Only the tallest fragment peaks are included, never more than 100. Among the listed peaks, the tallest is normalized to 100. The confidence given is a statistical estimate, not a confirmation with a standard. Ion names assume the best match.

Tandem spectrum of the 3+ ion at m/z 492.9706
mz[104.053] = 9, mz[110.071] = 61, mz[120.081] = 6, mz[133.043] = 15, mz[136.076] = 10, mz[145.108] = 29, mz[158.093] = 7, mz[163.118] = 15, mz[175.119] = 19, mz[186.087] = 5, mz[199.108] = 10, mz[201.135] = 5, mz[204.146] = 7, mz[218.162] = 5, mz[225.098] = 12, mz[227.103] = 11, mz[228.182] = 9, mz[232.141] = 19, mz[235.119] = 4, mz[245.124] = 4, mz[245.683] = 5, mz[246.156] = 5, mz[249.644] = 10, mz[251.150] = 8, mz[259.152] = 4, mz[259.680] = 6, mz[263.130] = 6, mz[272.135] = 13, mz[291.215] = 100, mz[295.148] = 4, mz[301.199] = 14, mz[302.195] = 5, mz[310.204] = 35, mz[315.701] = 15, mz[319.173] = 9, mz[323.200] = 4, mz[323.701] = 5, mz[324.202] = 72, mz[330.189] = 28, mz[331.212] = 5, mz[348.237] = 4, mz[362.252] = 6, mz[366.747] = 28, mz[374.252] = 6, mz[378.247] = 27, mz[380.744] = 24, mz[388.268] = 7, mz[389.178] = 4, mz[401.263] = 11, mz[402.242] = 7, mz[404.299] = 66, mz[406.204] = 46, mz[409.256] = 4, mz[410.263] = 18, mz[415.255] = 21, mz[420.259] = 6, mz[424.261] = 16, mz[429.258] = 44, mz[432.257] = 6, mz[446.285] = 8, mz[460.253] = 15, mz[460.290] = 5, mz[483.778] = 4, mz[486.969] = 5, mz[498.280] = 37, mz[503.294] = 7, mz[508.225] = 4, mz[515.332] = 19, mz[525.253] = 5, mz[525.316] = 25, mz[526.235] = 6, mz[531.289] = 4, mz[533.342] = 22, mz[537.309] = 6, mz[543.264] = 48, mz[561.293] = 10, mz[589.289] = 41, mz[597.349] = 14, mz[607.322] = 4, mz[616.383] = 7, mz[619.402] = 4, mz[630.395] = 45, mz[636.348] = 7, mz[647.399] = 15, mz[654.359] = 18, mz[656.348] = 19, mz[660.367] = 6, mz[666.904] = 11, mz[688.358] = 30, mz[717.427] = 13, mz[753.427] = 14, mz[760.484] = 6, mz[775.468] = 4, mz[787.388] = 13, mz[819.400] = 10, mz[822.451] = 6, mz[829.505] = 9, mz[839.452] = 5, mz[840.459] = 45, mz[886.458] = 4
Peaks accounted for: 145.11 = cleaved tag | 218.16 = a1 | 246.16 = b1 | 259.68 = b2 2+ | 291.22 = y1 | 315.70 = y4 2+ | 324.20 = b3 2+ | 380.74 = b4 2+ | 404.30 = y2 | 415.26 = b5-H2O 2+ | 424.26 = b5 2+ | 486.97 = precursor-H2O 3+ | 515.33 = y3-H2O | 533.34 = y3 | 537.31 = b7 2+ | 616.38 = y8 2+ | 619.40 = a3 | 630.40 = y4 | 647.40 = b3 | 717.43 = y5 | 760.48 = b4 | 829.51 = b5-H2O
Best candidate: [iTRAQ4plex]-TK[iTRAQ4plex]ELSPELK[iTRAQ4plex], 99%
PTMs: an iTRAQ 4-plex tag on the N-terminus, an iTRAQ 4-plex tag on K2 and an iTRAQ 4-plex tag on K9 | Chemical formula: C58[13C]9H117N14[15N]3O19 | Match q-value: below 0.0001 | Measured neutral mass: 1475.890 Da | Order not shown by the fragments: none

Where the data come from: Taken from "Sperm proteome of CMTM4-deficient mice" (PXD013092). In terms of species, the sample is from Mus musculus. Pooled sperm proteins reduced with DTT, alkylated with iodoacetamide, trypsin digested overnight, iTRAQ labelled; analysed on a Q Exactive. Conditions of this sample: material: sperm; itraq mix: Cmtm4 knockout and wild type. Digestion enzyme: trypsin. The spectra were recorded on Q Exactive.